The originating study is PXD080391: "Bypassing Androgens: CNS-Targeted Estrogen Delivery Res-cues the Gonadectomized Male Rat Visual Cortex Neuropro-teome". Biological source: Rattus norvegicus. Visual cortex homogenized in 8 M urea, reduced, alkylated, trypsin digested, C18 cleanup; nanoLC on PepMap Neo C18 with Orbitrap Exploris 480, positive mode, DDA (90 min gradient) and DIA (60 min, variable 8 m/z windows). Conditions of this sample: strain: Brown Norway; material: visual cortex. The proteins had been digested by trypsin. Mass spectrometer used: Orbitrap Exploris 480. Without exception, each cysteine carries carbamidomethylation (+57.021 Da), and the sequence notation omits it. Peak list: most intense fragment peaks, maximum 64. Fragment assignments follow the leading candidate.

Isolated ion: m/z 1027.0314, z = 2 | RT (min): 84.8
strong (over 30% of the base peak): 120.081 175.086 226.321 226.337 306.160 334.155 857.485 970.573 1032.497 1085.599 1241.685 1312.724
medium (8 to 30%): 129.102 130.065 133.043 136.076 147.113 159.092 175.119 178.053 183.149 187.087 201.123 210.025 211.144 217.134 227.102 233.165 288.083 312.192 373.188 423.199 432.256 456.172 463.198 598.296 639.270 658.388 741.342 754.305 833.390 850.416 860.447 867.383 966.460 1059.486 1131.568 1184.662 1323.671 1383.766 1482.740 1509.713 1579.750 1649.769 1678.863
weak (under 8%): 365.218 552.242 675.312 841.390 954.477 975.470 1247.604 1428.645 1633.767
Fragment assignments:
| m/z | ion |
|---|---|
| 175.119 | y1 |
| 432.256 | y4 |
| 857.485 | y9 |
| 970.573 | y10 |
| 1085.599 | y11 |
| 1184.662 | y12 |
| 1241.685 | y13 |
| 1312.724 | y14 |
| 1383.766 | y15 |
| 288.083 | b3 |
| 456.172 | b5 |
| 741.342 | b8 |
| 312.192 | int(PLT) |
Suggested sequence: DGDAPLTAAGVDLPGTAVLSGR
Estimated confidence: 99%
Elemental formula: C87H145N25O32
Calculated monoisotopic mass: 2052.0487 Da
Error: -0.2 ppm
Matched intensity: 25%
From protein: Solute carrier family 12 member 2 (Slc12a2, E9PTX9)
Protein positions: 18-39
Organism: Rattus norvegicus
Measured neutral mass: 2052.048 Da
Probable co-eluting peptide: FWEVISDEHGIDPSGNYVGDSDLQLER, 3+, precursor 1026.47. Ions: b2 334.155, b3 463.198, y5 658.388, y7 860.447, y8 975.470, y9 1032.497, y10 1131.568, b12 1428.645, y15 1649.769